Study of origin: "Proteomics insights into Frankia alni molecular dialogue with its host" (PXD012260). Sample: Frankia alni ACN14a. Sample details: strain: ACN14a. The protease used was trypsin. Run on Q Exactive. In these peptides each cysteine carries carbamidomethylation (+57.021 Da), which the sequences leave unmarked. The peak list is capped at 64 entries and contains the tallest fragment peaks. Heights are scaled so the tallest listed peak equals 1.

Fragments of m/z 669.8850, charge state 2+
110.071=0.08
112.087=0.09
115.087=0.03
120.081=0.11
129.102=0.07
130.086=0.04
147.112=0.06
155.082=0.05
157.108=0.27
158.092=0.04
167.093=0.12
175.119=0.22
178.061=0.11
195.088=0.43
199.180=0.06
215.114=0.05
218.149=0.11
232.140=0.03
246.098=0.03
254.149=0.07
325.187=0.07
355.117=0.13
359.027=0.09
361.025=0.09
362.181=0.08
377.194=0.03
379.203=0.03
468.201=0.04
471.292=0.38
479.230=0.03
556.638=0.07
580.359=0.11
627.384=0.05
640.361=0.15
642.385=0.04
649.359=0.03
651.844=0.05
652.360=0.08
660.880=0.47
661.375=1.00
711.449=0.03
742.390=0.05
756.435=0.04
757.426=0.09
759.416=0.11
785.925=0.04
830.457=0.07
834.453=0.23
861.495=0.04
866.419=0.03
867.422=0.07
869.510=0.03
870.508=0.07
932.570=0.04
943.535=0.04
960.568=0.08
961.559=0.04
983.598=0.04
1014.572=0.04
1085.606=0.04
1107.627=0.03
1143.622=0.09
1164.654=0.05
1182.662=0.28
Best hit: RPAAIAPPSVFGR
Est. probability: 0.99
Runners-up: none
Molecular formula: C61H99N19O15
Calculated monoisotopic mass: 1337.7568 Da
Error: -1.0 ppm
Matched intensity: 50%
Cleavages seen: 10 of 12
Protein's organism: Frankia alni
Measured neutral mass: 1337.755 Da
Peak annotations:
- imm. R-NH3, 112.087
- imm. F, 120.081
- y1-H2O, 157.108
- y1-NH3, 158.092
- y1, 175.119
- y2-NH3, 215.114
- y2, 232.140
- y3-NH3, 362.181
- b6, 580.359
- precursor-H2O++, 660.880
- precursor-NH3++, 661.375
- y7-NH3, 742.390
- y7, 759.416
- y8, 830.457
- b9, 861.495
- a10, 932.570
- y9, 943.535
- b10, 960.568
- y10, 1014.572
- y11, 1085.606
- b11, 1107.627
- b12, 1164.654
- y12, 1182.662
Probable second peptide in the scan: GHCLLEGVPGVAK/2 at m/z 668.85, with y1 147.112, b2 195.088, y2 218.149, b3 355.117, b4 468.201, y5 471.292, y7 627.384, b8 866.419, y9 869.510